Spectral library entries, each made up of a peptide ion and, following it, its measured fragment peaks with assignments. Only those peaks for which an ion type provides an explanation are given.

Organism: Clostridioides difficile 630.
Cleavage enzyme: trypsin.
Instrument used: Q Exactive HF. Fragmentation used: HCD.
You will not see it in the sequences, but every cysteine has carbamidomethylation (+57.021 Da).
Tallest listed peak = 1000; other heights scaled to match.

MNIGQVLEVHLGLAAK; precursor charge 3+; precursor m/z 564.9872
104.05  851 Imm-M | 129.10  631 y1-H2O | 147.11  163 y1 | 200.14  186 y2-H2O | 229.06  249 b2-NH3 | 246.09  1000 b2 | 299.17  198 internal IGQ | 525.82  196 y10^2
572.37  217 y6 | 575.36  161 y11^2 | 667.89  207 y13^2 | 709.44  276 y7 | 937.55  220 y9 | 1050.63  348 y10
Assignment confidence: firm, 99%

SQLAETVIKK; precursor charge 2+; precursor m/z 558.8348
102.06  45 Imm-E | 129.10  348 y1-H2O | 130.09  87 y1-NH3 | 147.11  106 y1 | 198.09  37 b2-H2O | 199.07  88 b2-NH3 | 201.12  57 internal TV | 216.10  1000 b2
242.19  84 internal IK | 275.21  185 y2 | 312.15  68 b3-NH3 | 329.18  144 b3 | 383.19  82 b4-NH3 | 388.29  102 y3 | 401.20  90 internal AETV | 415.22  38 internal LAET
487.36  35 y4 | 506.81  45 y9-NH3^2 | 588.41  110 y5 | 699.44  36 y6-H2O | 717.45  180 y6 | 788.49  502 y7 | 901.57  521 y8 | 1012.61  23 y9-NH3
Assignment confidence: firm, 99%